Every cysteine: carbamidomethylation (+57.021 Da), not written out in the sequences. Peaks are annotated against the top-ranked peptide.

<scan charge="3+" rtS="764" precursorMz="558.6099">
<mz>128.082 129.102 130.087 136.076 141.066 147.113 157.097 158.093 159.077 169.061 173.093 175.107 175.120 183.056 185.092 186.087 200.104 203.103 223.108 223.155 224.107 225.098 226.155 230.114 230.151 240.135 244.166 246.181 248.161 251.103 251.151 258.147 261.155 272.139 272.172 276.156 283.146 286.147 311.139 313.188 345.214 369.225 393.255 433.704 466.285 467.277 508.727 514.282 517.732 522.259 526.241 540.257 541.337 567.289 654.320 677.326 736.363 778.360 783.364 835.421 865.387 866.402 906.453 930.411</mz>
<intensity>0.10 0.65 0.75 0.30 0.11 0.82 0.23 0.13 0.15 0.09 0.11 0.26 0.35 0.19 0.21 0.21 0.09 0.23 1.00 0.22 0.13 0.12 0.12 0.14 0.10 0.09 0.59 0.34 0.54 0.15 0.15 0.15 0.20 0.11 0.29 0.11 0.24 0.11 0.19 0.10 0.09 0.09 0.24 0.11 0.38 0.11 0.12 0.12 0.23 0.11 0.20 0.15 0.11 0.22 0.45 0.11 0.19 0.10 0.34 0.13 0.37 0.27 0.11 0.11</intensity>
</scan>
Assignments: {"147.11": "y1", "244.17": "y2", "345.21": "y3", "835.42": "y9", "906.45": "y10", "522.26": "y11(2+)", "736.36": "y15(2+)", "203.10": "b2", "129.10": "y1-H2O", "130.09": "y1-NH3", "226.16": "y2-H2O", "677.33": "y14-NH3(2+)", "185.09": "b2-H2O", "175.11": "a2", "276.16": "a3", "230.11": "internal-SAA"}
Possible identities:
* TTTQQAHASSSSAATPK: fairly high
Explained intensity: 32%; Backbone bonds with an ion: 7 of 16; Organism: Caenorhabditis elegans

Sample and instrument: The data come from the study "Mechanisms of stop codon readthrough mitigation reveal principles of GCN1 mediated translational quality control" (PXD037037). The study's record names Caenorhabditis elegans and Homo sapiens. The protein sample was treated with trypsin for digestion. Which instrument and fragmentation? Q Exactive HF and HCD.